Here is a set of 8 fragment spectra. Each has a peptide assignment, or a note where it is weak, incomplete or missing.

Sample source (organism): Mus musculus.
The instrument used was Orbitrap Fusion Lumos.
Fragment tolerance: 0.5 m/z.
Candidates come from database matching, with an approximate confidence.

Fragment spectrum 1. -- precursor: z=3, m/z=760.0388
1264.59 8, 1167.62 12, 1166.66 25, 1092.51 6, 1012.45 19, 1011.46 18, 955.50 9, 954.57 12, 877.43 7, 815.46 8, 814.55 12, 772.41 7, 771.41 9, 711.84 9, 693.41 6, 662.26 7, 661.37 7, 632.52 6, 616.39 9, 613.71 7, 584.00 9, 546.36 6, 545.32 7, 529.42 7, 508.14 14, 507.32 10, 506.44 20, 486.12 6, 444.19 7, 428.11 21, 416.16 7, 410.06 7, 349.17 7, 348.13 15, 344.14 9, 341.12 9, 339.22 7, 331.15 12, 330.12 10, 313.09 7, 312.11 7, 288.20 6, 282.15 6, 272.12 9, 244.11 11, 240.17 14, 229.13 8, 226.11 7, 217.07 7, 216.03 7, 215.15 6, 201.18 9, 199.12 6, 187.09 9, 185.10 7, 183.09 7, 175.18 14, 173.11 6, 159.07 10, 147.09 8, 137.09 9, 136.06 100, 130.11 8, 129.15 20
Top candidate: no confident match
Measured neutral mass: 2277.095 Da

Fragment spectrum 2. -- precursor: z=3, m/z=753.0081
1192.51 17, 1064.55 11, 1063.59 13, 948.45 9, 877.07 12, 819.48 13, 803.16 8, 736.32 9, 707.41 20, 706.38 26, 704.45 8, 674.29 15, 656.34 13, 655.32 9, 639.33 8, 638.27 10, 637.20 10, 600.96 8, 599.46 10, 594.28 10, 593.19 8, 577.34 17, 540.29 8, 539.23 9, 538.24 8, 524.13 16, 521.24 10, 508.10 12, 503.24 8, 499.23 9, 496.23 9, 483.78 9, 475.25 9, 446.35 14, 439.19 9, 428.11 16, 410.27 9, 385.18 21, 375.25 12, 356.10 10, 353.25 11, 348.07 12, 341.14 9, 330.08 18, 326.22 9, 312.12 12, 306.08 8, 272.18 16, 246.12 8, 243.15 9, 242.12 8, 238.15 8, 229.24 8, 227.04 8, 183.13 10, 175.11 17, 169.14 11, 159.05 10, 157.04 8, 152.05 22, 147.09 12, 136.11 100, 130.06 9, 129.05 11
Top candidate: TSS[+79.9663]PAIQNSVEDELEMATVR
ID confidence: 65%
Other possibilities: TS[+79.9663]SPAIQNSVEDELEMATVR (confidence 20%); T[+79.9663]SSPAIQNSVEDELEMATVR (confidence 15%)
Taxon: Mus musculus
Measured neutral mass: 2256.002 Da
Annotated peaks, taking the likeliest candidate:
1192.51 17 y10+, 1064.55 11 y9+ iso1, 1063.59 13 y9+, 948.45 9 y8+, 877.07 12 ?, 819.48 13 y7+, 803.16 8 ?, 736.32 9 ?, 707.41 20 ?, 706.38 26 y6+, 704.45 8 ?, 674.29 15 ?, 656.34 13 ?, 655.32 9 b12++, 639.33 8 ?, 638.27 10 ?, 637.20 10 b6+, 600.96 8 ?, 599.46 10 ?, 594.28 10 ?, 593.19 8 ?, 577.34 17 y5+, 540.29 8 ?, 539.23 9 b6-H3PO4+, 538.24 8 ?, 524.13 16 b5+, 521.24 10 ?, 508.10 12 ?, 503.24 8 ?, 499.23 9 ?, 496.23 9 a5+, 483.78 9 ?, 475.25 9 ?, 446.35 14 y4+, 439.19 9 ?, 428.11 16 ?, 410.27 9 y7++, 385.18 21 ?, 375.25 12 y3+, 356.10 10 b3+, 353.25 11 ?, 348.07 12 ?, 341.14 9 ?, 330.08 18 ?, 326.22 9 ?, 312.12 12 ?, 306.08 8 ?, 272.18 16 ?, 246.12 8 ?, 243.15 9 ?, 242.12 8 ?, 238.15 8 ?, 229.24 8 ?, 227.04 8 ?, 183.13 10 ?, 175.11 17 y1+, 169.14 11 ?, 159.05 10 ?, 157.04 8 y1-H2O+, 152.05 22 ?, 147.09 12 ?, 136.11 100 ?, 130.06 9 ?, 129.05 11 ?

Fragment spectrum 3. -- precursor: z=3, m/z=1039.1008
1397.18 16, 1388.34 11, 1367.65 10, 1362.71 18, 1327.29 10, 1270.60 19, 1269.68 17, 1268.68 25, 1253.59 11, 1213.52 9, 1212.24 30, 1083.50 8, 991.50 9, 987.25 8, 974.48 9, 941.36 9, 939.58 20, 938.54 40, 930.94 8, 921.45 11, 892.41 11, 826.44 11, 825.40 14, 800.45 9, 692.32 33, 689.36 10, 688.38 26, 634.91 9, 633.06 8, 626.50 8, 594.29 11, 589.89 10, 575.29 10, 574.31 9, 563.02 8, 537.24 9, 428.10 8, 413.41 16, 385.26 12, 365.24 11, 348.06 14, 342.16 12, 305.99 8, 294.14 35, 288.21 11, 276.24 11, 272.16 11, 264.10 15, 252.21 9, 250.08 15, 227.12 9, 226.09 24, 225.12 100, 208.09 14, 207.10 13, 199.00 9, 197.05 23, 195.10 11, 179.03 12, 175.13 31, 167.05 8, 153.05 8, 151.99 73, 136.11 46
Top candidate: not identified
Measured neutral mass: 3114.281 Da

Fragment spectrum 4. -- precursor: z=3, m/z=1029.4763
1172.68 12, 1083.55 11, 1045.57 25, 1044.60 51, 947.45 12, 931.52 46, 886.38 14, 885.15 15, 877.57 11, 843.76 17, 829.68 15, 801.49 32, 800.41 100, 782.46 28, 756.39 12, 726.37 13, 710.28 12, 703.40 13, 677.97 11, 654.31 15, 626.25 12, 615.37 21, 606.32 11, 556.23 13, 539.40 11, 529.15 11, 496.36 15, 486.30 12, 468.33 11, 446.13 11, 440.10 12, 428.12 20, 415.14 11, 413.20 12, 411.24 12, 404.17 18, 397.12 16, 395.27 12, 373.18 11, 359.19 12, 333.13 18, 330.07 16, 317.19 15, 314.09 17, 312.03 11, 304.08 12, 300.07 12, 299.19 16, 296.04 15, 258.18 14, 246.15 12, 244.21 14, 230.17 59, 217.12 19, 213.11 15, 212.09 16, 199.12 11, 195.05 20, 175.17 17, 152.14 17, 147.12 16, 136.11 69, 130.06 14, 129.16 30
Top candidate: TQSESETQESLT[+79.9663]PSEVTKPFPPSDASVK
ID confidence: 70%
Other possibilities: TQSESETQESLTPSEVT[+79.9663]KPFPPSDASVK (confidence 15%); TQSESETQESLTPS[+79.9663]EVTKPFPPSDASVK (confidence 5%)
Taxon: Mus musculus
Measured neutral mass: 3085.407 Da
Annotated peaks, taking the likeliest candidate:
1172.68 12 y11+, 1083.55 11 ?, 1045.57 25 y10+ iso1, 1044.60 51 y10+, 947.45 12 y9+, 931.52 46 ?, 886.38 14 ?, 885.15 15 y17-H3PO4++, 877.57 11 ?, 843.76 17 y16++, 829.68 15 ?, 801.49 32 y8+ iso1, 800.41 100 y8+, 782.46 28 y8-H2O+, 756.39 12 ?, 726.37 13 ?, 710.28 12 ?, 703.40 13 y7+, 677.97 11 ?, 654.31 15 ?, 626.25 12 ?, 615.37 21 ?, 606.32 11 y6+, 556.23 13 ?, 539.40 11 ?, 529.15 11 ?, 496.36 15 ?, 486.30 12 ?, 468.33 11 ?, 446.13 11 b4+, 440.10 12 ?, 428.12 20 ?, 415.14 11 ?, 413.20 12 ?, 411.24 12 ?, 404.17 18 y4+, 397.12 16 ?, 395.27 12 ?, 373.18 11 ?, 359.19 12 ?, 333.13 18 y3+, 330.07 16 ?, 317.19 15 b3+, 314.09 17 ?, 312.03 11 ?, 304.08 12 ?, 300.07 12 ?, 299.19 16 b3-H2O+, 296.04 15 ?, 258.18 14 ?, 246.15 12 y2+, 244.21 14 ?, 230.17 59 b2+, 217.12 19 ?, 213.11 15 ?, 212.09 16 b2-H2O+, 199.12 11 ?, 195.05 20 ?, 175.17 17 ?, 152.14 17 ?, 147.12 16 y1+, 136.11 69 ?, 130.06 14 ?, 129.16 30 ?

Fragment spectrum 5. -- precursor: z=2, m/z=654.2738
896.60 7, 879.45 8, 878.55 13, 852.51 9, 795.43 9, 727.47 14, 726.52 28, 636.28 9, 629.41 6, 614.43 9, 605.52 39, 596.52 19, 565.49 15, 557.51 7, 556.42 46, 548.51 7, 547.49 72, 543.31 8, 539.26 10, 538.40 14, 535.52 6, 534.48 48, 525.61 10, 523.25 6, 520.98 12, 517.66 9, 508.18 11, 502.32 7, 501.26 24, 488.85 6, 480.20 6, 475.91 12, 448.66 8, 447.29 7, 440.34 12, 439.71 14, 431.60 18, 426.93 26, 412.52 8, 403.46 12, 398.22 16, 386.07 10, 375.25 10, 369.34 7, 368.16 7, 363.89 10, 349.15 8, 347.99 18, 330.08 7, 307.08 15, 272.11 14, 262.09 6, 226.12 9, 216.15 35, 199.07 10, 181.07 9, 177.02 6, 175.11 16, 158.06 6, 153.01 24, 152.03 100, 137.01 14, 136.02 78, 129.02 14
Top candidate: SQTS[+79.9663]PKGS[+79.9663]LSR
ID confidence: 95%
Other possibilities: none
Elemental formula: C46H84N16O24P2
Error: +0.8 ppm
Matched intensity: 19%
Taxon: Mus musculus
Measured neutral mass: 1306.533 Da
Annotated peaks:
896.60 7 ?, 879.45 8 ?, 878.55 13 ?, 852.51 9 ?, 795.43 9 ?, 727.47 14 ?, 726.52 28 y7-H3PO4+, 636.28 9 ?, 629.41 6 y6-H3PO4+, 614.43 9 ?, 605.52 39 parent-H3PO4++, 596.52 19 ?, 565.49 15 ?, 557.51 7 ?, 556.42 46 ?, 548.51 7 ?, 547.49 72 ?, 543.31 8 ?, 539.26 10 ?, 538.40 14 ?, 535.52 6 ?, 534.48 48 ?, 525.61 10 ?, 523.25 6 ?, 520.98 12 ?, 517.66 9 ?, 508.18 11 ?, 502.32 7 y5-H3PO4+ iso1, 501.26 24 y5-H3PO4+, 488.85 6 ?, 480.20 6 ?, 475.91 12 ?, 448.66 8 ?, 447.29 7 y8-H3PO4++, 440.34 12 ?, 439.71 14 ?, 431.60 18 ?, 426.93 26 ?, 412.52 8 ?, 403.46 12 ?, 398.22 16 ?, 386.07 10 b4-H3PO4+, 375.25 10 y3+, 369.34 7 ?, 368.16 7 ?, 363.89 10 ?, 349.15 8 ?, 347.99 18 ?, 330.08 7 ?, 307.08 15 ?, 272.11 14 ?, 262.09 6 y2+, 226.12 9 ?, 216.15 35 b2+, 199.07 10 b2-NH3+, 181.07 9 ?, 177.02 6 ?, 175.11 16 y1+, 158.06 6 y1-NH3+, 153.01 24 ?, 152.03 100 ?, 137.01 14 ?, 136.02 78 ?, 129.02 14 ?

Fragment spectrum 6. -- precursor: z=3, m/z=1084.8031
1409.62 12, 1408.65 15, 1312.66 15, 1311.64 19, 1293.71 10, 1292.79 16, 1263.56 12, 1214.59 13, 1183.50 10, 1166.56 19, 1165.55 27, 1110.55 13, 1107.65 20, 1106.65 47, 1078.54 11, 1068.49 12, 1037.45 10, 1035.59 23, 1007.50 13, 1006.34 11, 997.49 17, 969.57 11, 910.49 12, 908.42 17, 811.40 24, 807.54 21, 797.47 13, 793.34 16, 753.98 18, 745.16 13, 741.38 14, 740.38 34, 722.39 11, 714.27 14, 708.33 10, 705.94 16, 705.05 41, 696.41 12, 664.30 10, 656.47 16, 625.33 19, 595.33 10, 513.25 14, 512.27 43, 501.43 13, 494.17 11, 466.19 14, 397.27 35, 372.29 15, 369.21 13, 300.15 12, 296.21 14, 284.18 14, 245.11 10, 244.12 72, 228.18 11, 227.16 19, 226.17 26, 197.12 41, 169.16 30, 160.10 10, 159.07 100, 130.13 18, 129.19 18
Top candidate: VPVPEGLDLDAWINEPPSDS[+79.9663]ES[+79.9663]EDEKPK
ID confidence: 60%
Other possibilities: VPVPEGLDLDAWINEPPS[+79.9663]DSES[+79.9663]EDEKPK (confidence 25%); VPVPEGLDLDAWINEPPS[+79.9663]DS[+79.9663]ESEDEKPK (confidence 10%)
Taxon: Mus musculus
Measured neutral mass: 3251.387 Da
Annotated peaks, taking the likeliest candidate:
1409.62 12 ?, 1408.65 15 ?, 1312.66 15 ?, 1311.64 19 ?, 1293.71 10 b12+ iso1, 1292.79 16 b12+, 1263.56 12 ?, 1214.59 13 ?, 1183.50 10 ?, 1166.56 19 ?, 1165.55 27 ?, 1110.55 13 y9-H3PO4+, 1107.65 20 ?, 1106.65 47 b11+ or b20++, 1078.54 11 ?, 1068.49 12 ?, 1037.45 10 ?, 1035.59 23 b10+, 1007.50 13 ?, 1006.34 11 ?, 997.49 17 ?, 969.57 11 ?, 910.49 12 ?, 908.42 17 ?, 811.40 24 ?, 807.54 21 b8+, 797.47 13 ?, 793.34 16 ?, 753.98 18 ?, 745.16 13 ?, 741.38 14 ?, 740.38 34 y18+++, 722.39 11 ?, 714.27 14 ?, 708.33 10 ?, 705.94 16 ?, 705.05 41 ?, 696.41 12 ?, 664.30 10 ?, 656.47 16 ?, 625.33 19 ?, 595.33 10 ?, 513.25 14 ?, 512.27 43 ?, 501.43 13 y4+, 494.17 11 ?, 466.19 14 ?, 397.27 35 ?, 372.29 15 y3+, 369.21 13 ?, 300.15 12 ?, 296.21 14 b3+, 284.18 14 ?, 245.11 10 ?, 244.12 72 y2+, 228.18 11 ?, 227.16 19 ?, 226.17 26 y2-H2O+, 197.12 41 b2+, 169.16 30 a2+, 160.10 10 ?, 159.07 100 W immonium, 130.13 18 y1-NH3+, 129.19 18 y1-H2O+

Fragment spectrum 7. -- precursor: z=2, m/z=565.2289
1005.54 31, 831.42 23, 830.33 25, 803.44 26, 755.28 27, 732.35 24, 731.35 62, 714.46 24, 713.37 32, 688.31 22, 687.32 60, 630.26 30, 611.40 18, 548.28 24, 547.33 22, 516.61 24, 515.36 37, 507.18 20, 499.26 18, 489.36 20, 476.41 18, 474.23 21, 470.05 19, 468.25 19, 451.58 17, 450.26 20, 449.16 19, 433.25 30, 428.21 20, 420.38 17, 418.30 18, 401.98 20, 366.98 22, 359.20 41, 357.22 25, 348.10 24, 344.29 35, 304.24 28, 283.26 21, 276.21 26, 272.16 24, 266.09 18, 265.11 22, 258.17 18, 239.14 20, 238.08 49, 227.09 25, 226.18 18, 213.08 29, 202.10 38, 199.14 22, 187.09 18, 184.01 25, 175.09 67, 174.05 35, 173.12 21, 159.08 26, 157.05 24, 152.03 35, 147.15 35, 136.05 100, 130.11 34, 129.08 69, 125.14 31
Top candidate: NSVTS[+79.9663]QEER
ID confidence: 90%
Other possibilities: NSVT[+79.9663]SQEER (confidence 5%)
Elemental formula: C40H69N14O22P
Error: -1.4 ppm
Matched intensity: 22%
Taxon: Mus musculus
Measured neutral mass: 1128.443 Da
Annotated peaks, taking the likeliest candidate:
1005.54 31 ?, 831.42 23 ?, 830.33 25 y7-H3PO4+, 803.44 26 ?, 755.28 27 ?, 732.35 24 y6-H3PO4+ iso1, 731.35 62 y6-H3PO4+, 714.46 24 ?, 713.37 32 ?, 688.31 22 ?, 687.32 60 ?, 630.26 30 y5-H3PO4+, 611.40 18 ?, 548.28 24 ?, 547.33 22 ?, 516.61 24 ?, 515.36 37 ?, 507.18 20 ?, 499.26 18 ?, 489.36 20 ?, 476.41 18 ?, 474.23 21 ?, 470.05 19 ?, 468.25 19 ?, 451.58 17 ?, 450.26 20 ?, 449.16 19 ?, 433.25 30 y3+, 428.21 20 ?, 420.38 17 ?, 418.30 18 ?, 401.98 20 ?, 366.98 22 ?, 359.20 41 ?, 357.22 25 ?, 348.10 24 ?, 344.29 35 ?, 304.24 28 y2+, 283.26 21 b3-H2O+, 276.21 26 ?, 272.16 24 ?, 266.09 18 ?, 265.11 22 ?, 258.17 18 ?, 239.14 20 ?, 238.08 49 ?, 227.09 25 ?, 226.18 18 ?, 213.08 29 ?, 202.10 38 b2+, 199.14 22 ?, 187.09 18 ?, 184.01 25 b2-H2O+, 175.09 67 y1+, 174.05 35 a2+, 173.12 21 ?, 159.08 26 ?, 157.05 24 y1-H2O+, 152.03 35 ?, 147.15 35 ?, 136.05 100 ?, 130.11 34 ?, 129.08 69 ?, 125.14 31 ?

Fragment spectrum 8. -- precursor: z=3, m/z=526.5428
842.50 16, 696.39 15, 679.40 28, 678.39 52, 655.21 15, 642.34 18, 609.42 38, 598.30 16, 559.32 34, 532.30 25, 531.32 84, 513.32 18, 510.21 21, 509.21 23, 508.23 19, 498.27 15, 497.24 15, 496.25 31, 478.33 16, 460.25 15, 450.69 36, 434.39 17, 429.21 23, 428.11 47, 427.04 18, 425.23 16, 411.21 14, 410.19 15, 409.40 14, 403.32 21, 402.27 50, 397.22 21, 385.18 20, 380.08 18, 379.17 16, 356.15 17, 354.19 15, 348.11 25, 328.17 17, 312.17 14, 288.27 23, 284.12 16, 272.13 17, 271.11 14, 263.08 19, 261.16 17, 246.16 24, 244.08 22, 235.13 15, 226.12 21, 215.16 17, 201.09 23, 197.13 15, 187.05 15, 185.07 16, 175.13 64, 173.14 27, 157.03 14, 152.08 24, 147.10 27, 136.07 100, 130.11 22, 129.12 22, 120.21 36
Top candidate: GSGT[+79.9663]ASDDEFENLR
ID confidence: 35%
Other possibilities: GS[+79.9663]GTASDDEFENLR (confidence 30%); GSGTAS[+79.9663]DDEFENLR (confidence 30%)
Taxon: Mus musculus
Measured neutral mass: 1576.607 Da
Annotated peaks, taking the likeliest candidate:
842.50 16 ?, 696.39 15 ?, 679.40 28 y5+ iso1, 678.39 52 y5+, 655.21 15 ?, 642.34 18 ?, 609.42 38 ?, 598.30 16 y10++, 559.32 34 ?, 532.30 25 y4+ iso1, 531.32 84 y4+, 513.32 18 y4-H2O+, 510.21 21 ?, 509.21 23 ?, 508.23 19 ?, 498.27 15 ?, 497.24 15 ?, 496.25 31 ?, 478.33 16 ?, 460.25 15 ?, 450.69 36 b9++, 434.39 17 ?, 429.21 23 ?, 428.11 47 ?, 427.04 18 ?, 425.23 16 ?, 411.21 14 ?, 410.19 15 ?, 409.40 14 ?, 403.32 21 ?, 402.27 50 y3+, 397.22 21 ?, 385.18 20 ?, 380.08 18 ?, 379.17 16 ?, 356.15 17 b5-H3PO4+, 354.19 15 ?, 348.11 25 ?, 328.17 17 ?, 312.17 14 ?, 288.27 23 y2+, 284.12 16 ?, 272.13 17 ?, 271.11 14 ?, 263.08 19 ?, 261.16 17 ?, 246.16 24 ?, 244.08 22 ?, 235.13 15 ?, 226.12 21 ?, 215.16 17 ?, 201.09 23 ?, 197.13 15 ?, 187.05 15 ?, 185.07 16 ?, 175.13 64 y1+, 173.14 27 ?, 157.03 14 ?, 152.08 24 ?, 147.10 27 ?, 136.07 100 ?, 130.11 22 ?, 129.12 22 ?, 120.21 36 F immonium